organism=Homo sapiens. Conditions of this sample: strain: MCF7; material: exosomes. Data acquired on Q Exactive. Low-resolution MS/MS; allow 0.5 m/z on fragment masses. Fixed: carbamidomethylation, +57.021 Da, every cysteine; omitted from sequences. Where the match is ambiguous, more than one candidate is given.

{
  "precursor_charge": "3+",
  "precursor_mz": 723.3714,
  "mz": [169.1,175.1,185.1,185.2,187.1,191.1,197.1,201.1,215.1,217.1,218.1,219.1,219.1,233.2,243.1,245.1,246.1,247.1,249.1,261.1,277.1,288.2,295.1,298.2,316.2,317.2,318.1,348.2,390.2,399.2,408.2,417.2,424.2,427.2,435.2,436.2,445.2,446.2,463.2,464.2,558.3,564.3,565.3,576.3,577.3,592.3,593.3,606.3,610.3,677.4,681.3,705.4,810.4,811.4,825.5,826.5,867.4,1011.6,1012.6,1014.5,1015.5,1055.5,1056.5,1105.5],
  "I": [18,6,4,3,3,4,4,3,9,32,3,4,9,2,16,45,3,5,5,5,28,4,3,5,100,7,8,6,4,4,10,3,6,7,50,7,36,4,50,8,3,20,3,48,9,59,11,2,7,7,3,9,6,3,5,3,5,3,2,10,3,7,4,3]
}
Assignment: unidentified